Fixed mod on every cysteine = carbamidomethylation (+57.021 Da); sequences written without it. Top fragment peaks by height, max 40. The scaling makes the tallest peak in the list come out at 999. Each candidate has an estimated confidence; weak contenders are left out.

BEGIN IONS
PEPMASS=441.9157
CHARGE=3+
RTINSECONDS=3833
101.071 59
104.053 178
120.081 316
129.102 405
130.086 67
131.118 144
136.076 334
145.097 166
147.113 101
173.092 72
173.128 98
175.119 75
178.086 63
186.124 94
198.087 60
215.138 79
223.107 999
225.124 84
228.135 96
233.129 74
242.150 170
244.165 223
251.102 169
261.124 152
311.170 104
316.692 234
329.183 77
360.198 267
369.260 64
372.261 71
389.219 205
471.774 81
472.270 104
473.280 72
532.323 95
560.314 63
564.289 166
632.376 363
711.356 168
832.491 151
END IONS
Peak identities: y1 (147.113); y2 (244.165); y3 (372.261); y5 (632.376); y5^2 (316.692); y7 (832.491); b2 (251.102); y1-H2O (129.102); y1-NH3 (130.086); y8-H2O^2 (471.774); y8-NH3^2 (472.270); a2 (223.107); internal PY-CO (233.129); internal LQ (242.150); internal PY (261.124); internal LQS-H2O (311.170); internal LQS (329.183); internal PYK (389.219); imm. Q (101.071); imm. Y (136.076)
Call: SYLQSLPYKPK - 0.99
Modified residues: none
Formula: C63H98N14O17
Calculated mass: 1322.7234 Da
Mass error: +1.4 ppm
Matched intensity: 63%
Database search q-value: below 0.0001
Precursor neutral mass: 1322.725 Da

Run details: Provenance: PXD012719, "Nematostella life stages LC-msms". Taxonomy: Nematostella vectensis. Digestion was done with trypsin. For these measurements the instrument was Q Exactive and fragmentation was done by HCD.